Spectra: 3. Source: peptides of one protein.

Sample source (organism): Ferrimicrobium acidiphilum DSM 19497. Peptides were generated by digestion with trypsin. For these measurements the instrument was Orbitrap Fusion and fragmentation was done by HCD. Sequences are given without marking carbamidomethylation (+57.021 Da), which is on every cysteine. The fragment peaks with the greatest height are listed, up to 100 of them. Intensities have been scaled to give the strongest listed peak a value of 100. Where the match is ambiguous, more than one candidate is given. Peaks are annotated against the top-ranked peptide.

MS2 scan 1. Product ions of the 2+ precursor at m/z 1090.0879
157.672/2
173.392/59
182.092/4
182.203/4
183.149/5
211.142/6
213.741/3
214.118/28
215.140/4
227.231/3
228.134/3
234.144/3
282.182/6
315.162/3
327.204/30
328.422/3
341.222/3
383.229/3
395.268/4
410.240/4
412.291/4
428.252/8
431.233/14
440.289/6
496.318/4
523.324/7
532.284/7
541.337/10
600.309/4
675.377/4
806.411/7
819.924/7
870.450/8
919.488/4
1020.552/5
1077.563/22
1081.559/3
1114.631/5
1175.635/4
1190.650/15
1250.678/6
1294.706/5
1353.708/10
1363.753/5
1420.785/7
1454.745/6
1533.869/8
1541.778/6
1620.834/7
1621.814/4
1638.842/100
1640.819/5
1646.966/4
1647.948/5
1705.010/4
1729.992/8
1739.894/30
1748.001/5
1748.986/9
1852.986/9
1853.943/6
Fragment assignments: 234.144: y2 +SK; 675.377: y6; 806.411: y7 +M; 919.488: y8 +I; 1020.552: y9 +T; 1077.563: y10 +G; 1190.650: y11 +I; 1353.708: y12 +Y; 1454.745: y13 +T; 1541.778: y14 +S; 1638.842: y15 +P; 819.924: y15++; 1739.894: y16 +T; 870.450: y16++; 1852.986: y17 +I; 214.118: b2 +VN; 327.204: b3 +I; 440.289: b4 +I; 541.337: b5 +T; 1620.834: y15-H2O; 1621.814: y15-NH3; 523.324: b5-H2O; 412.291: a4; 1081.559: p-NH3++; 215.140: int IT; 228.134: int NI; 341.222: int NII
Peptide: VNIITPSTYIGTIMELAQSK
Probability correct: 0.99
Not ruled out: none in contention

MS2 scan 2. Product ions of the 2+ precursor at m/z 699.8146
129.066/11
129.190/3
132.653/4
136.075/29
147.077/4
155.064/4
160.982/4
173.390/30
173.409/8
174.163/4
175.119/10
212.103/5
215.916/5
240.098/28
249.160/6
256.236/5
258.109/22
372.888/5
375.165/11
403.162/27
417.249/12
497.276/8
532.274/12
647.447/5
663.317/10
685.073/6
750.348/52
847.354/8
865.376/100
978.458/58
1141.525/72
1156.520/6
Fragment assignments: 175.119: y1 +R; 417.249: y3 +IE; 532.274: y4 +D; 663.317: y5 +M; 750.348: y6 +S; 865.376: y7 +D; 978.458: y8 +L; 1141.525: y9 +Y; 258.109: b2 +EQ; 240.098: b2-H2O; 403.162: b3-H2O; 136.075: imm. Y
Peptide: EQYLDSMDIER
Probability correct: 0.99
Not ruled out: none in contention

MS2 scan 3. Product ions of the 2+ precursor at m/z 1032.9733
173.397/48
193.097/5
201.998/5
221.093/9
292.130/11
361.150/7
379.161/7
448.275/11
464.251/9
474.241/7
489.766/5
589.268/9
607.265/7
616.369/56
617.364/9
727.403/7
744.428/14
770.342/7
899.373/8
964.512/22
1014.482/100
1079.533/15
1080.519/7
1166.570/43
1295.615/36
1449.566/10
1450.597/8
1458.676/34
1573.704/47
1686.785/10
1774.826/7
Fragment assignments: 448.275: y4; 616.369: y6 +PA; 744.428: y7 +Q; 964.512: y9 +GY; 1079.533: y10 +D; 1166.570: y11 +S; 1295.615: y12 +E; 1458.676: y13 +Y; 1573.704: y14 +D; 1686.785: y15 +L; 221.093: b2 +GY; 292.130: b3 +A; 379.161: b4 +S; 770.342: b7 +LDY; 899.373: b8 +E; 1449.566: b13; 727.403: y7-NH3; 361.150: b4-H2O; 474.241: b5-H2O; 589.268: b6-H2O; 193.097: a2
Peptide: GYASLDYESDGYQPASLTK
Probability correct: 0.99
Not ruled out: none in contention

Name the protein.
Elongation factor 4 (lepA, A0A0D8FUR6).

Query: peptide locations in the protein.
EQYLDSMDIER (41-51), VNIITPSTYIGTIMELAQSK (404-423), GYASLDYESDGYQPASLTK (463-481).

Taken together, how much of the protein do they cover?
Residues covered: 50; residues in the protein: 595; coverage: 8%.